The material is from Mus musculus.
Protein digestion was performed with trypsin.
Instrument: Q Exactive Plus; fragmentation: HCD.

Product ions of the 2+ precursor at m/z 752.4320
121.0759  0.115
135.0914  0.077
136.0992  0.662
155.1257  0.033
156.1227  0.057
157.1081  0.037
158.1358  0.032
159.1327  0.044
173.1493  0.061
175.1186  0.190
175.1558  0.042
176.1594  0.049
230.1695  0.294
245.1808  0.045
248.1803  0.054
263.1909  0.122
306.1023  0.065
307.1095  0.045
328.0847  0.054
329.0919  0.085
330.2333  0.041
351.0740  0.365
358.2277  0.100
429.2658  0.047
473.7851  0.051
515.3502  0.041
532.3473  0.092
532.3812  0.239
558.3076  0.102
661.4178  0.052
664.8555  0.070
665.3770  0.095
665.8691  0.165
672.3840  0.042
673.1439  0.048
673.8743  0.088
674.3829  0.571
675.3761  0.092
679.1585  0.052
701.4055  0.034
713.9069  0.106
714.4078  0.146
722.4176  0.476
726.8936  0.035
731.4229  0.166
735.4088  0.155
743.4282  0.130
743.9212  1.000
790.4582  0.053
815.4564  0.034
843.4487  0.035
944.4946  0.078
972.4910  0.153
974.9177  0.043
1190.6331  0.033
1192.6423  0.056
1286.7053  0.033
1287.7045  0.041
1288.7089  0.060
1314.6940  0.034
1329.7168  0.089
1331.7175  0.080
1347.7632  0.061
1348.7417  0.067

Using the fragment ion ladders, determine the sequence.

The precursor ion at m/z 752.4320 carries charge 2+, so its neutral mass is 1502.849 Da.

Reading the y ions from the C-terminus, with water plus a proton (19.018) as the start:
y1 175.1186: +156.1008 = R
y2 532.3812: +357.2626 = K(+229.16)
y3 661.4178: +129.0366 = E
y4 790.4582: +129.0404 = E
Last y ion to MH+: 713.40 = a gap that this step does not resolve

With a proton (1.007) as the starting point, the b ladder from the N-terminus reads:
b1 358.2277: +357.2204 = Q with the terminal +229.16
b2 429.2658: +71.0381 = A
b3 558.3076: +129.0418 = E
b4 714.4078: +156.1002 = R
b5 843.4487: +129.0409 = E
b6 972.4910: +129.0423 = E
MH+ less water exceeds the last b ion by 513.36, corresponding to a gap, perhaps K(+229.16) + R

matched_peptide = (tmt)-QAEREEK(tmt)R; calculated_mass = 1502.857 Da.

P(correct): 99%
Assignments:
743.9212  precursor-NH3^2
230.1695  cleaved tag
532.3812  y2
175.1186  y1
972.4910  b6
714.4078  b4
743.4282  precursor-H2O^2
558.3076  b3
358.2277  b1
665.3770  b7^2
944.4946  a6
790.4582  y4
661.4178  y3
473.7851  y5^2
429.2658  b2
330.2333  a1
515.3502  y2-NH3
157.1081  y1-H2O
843.4487  b5
815.4564  a5